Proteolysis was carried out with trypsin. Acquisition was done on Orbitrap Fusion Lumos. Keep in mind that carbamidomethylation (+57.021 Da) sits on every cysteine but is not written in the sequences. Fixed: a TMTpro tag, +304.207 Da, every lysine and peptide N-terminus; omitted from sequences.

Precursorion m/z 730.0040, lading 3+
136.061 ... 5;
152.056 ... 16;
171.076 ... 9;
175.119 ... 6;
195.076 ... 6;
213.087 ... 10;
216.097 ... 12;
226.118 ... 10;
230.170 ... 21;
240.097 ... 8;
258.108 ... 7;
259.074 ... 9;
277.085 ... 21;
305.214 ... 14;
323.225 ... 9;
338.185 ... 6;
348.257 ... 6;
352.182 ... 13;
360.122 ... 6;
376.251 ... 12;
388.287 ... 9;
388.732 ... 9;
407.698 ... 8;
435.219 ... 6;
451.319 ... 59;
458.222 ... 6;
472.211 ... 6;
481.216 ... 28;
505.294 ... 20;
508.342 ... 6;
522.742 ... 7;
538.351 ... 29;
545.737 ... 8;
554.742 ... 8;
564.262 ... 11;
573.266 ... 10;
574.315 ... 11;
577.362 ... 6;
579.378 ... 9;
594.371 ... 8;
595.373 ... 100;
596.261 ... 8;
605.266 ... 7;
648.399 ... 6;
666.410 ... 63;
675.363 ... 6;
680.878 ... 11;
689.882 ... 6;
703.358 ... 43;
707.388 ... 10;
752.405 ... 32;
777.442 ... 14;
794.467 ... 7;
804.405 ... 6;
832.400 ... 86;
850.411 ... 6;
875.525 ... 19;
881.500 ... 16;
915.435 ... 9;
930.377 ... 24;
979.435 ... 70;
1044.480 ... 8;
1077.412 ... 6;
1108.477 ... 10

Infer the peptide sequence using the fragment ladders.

For the precursor at m/z 730.0040 in charge state 3+, the neutral mass is 2186.990 Da.

In the y series, reading runs from the C-terminus and begins at water plus a proton (19.018):
y1 451.319: +432.301 = K(+304.21)
y2 538.351: +87.032 = S
y3 595.373: +57.022 = G
y4 666.410: +71.037 = A
y5 794.467: +128.057 = Q
y6 881.500: +87.033 = S
Taking the last y ion from MH+ leaves 1306.50 = a gap that this step does not resolve

b ladder, read from the N-terminal end, beginning with a proton (1.007):
b1 376.251: +375.244 = A with the terminal +304.21
b2 505.294: +129.043 = E
b? 930.377: +425.083 = a gap that this step does not resolve
b? 1077.412: +147.035 = M(+15.99)

b 1077.412 plus y 881.500 differs from the neutral mass plus two protons by 230.09 = possibly E + T, or M + V (order not shown)

That gives AE<gap 425.083>M[+15.9949]<gap 230.09>SQAGSK; these steps do not settle the rest.

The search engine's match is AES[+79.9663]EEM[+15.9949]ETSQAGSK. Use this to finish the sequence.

425.083 = S[+79.9663]EE (calculated 425.084)
230.09 = ET (calculated 230.090)
Its calculated mass is 2186.990 Da, and the precursor gives 2186.990.

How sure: 99%
Labelled peaks: 451.319 -> y1 | 538.351 -> y2 | 595.373 -> y3 | 666.410 -> y4 | 794.467 -> y5 | 881.500 -> y6 | 376.251 -> b1 | 505.294 -> b2 | 930.377 -> b5 | 1077.412 -> b6 | 577.362 -> y3-H2O | 648.399 -> y4-H2O | 777.442 -> y5-NH3 | 388.732 -> y5-H2O++ | 574.315 -> b3-H3PO4 | 703.358 -> b4-H3PO4 | 832.400 -> b5-H3PO4 | 979.435 -> b6-H3PO4 | 1108.477 -> b7-H3PO4 | 348.257 -> a1 | 216.097 -> internal-SQ | 259.074 -> internal-EM[+15.9949]-H2O | 277.085 -> internal-EM[+15.9949] | 305.214 -> whole tag